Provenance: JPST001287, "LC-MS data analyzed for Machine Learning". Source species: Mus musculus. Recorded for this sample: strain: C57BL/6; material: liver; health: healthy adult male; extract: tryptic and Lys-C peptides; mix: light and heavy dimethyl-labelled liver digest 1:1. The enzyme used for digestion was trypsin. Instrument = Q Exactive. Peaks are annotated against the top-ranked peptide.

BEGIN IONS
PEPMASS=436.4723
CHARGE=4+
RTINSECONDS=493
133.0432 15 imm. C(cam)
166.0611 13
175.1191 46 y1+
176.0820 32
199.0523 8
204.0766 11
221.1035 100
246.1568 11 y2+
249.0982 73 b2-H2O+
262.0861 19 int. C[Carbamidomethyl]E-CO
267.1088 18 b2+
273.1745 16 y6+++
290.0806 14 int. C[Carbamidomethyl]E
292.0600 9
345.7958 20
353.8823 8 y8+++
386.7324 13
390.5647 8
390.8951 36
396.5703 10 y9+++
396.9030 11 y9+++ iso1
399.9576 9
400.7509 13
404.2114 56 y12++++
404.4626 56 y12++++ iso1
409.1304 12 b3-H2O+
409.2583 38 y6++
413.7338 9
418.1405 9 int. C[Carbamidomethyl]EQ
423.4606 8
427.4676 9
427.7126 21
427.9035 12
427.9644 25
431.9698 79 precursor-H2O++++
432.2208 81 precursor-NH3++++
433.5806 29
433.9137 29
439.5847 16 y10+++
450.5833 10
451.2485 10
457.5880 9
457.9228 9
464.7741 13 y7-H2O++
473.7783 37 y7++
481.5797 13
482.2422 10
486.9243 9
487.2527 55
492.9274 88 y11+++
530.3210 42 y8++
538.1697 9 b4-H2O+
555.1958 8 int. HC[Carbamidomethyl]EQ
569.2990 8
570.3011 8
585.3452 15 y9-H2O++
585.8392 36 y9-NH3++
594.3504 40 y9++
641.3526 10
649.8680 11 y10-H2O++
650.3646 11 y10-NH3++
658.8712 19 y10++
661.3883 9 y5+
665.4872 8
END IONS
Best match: EHC[Carbamidomethyl]EQLEK[Dimethyl]C[Carbamidomethyl]VK[Dimethyl]AR, high
PTMs: carbamidomethylation on C3, dimethylation on K8, carbamidomethylation on C9 and dimethylation on K11; Molecular formula: C72H123N23O23S2; Protein: Cytochrome b-c1 complex subunit 6, mitochondrial (Uqcrh, P99028); Species: Mus musculus; Precursor neutral mass: 1741.860 Da